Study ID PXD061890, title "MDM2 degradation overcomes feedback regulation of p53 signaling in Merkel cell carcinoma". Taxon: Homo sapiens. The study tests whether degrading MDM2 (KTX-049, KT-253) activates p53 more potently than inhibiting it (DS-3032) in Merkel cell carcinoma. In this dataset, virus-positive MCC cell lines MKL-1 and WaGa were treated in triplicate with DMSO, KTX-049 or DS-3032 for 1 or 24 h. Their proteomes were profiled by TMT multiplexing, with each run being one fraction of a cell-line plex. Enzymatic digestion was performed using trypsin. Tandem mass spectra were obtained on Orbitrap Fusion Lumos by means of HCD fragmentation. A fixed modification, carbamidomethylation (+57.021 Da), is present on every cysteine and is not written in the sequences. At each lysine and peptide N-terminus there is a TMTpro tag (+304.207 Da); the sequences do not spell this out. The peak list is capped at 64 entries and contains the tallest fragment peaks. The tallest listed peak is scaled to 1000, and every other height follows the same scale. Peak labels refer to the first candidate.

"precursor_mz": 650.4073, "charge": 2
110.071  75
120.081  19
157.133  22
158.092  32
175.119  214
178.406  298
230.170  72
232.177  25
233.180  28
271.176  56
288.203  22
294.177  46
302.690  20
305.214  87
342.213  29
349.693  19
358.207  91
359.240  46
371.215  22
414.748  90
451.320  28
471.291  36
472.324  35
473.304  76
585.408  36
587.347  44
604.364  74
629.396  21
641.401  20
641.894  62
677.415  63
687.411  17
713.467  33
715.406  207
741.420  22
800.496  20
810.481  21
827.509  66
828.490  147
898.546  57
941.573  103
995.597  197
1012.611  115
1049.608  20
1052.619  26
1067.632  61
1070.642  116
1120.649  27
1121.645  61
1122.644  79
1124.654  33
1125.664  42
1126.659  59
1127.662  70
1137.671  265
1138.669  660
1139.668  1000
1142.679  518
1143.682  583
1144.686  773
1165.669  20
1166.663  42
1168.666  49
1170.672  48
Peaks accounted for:
y1 +R: 175.119
y2 +L: 288.203
y3 +A: 359.240
y4 +L: 472.324
y5 +L: 585.408
y6 +Q: 713.467
y7 +N: 827.509
y8 +A: 898.546
b2 +PA: 473.304
b3 +N: 587.347
b4 +Q: 715.406
b5 +L: 828.490
b6 +L: 941.573
b7 +A: 1012.611
y1-NH3: 158.092
y2-NH3: 271.176
y3-NH3: 342.213
b5-H2O: 810.481
a4: 687.411
a5: 800.496
precursor-H2O(2+): 641.401
precursor-NH3(2+): 641.894
cleaved tag: 305.214
ID: PANQLLALR (confidence 99%)
Modifications: only the fixed ones | Calculated monoisotopic mass: 1298.7995 Da | Mass error: +0.4 ppm | Explained intensity: 21% | Backbone bonds with an ion: 8 of 8 | Species: Homo sapiens | Order not shown by the fragments: none